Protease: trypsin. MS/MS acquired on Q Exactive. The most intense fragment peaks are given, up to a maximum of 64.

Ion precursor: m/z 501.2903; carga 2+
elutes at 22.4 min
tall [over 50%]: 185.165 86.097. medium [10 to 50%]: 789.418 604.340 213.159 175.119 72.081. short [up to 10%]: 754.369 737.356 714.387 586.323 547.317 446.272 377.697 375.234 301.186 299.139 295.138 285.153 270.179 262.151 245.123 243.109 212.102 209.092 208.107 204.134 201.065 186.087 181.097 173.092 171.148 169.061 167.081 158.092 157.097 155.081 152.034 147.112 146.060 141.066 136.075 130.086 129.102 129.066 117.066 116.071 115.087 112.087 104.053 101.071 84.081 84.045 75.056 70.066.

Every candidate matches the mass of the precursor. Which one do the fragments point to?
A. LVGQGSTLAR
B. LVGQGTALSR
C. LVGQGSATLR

Which one? B, LVGQGTALSR. How many b and y ions does each candidate match? 6 for A, 9 for B and 7 for C.

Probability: 99%
Ion assignments: {"L/I immonium": 86.10, "a2": 185.17, "V immonium": 72.08, "b2": 213.16, "y8": 789.42, "y6": 604.34, "y1": 175.12, "internal VG-CO": 129.10, "internal GQ": 186.09, "y2": 262.15, "y4": 446.27, "y3": 375.23, "y7-H2O": 714.39, "Q-NH3 immonium": 84.05, "Q immonium": 101.07, "y1-NH3": 158.09, "y5": 547.32, "R-NH3 immonium": 112.09, "b3": 270.18, "internal VG": 157.10, "internal GQG": 243.11, "internal TA": 173.09, "internal TA-H2O": 155.08, "internal VGQ": 285.15, "y2-NH3": 245.12}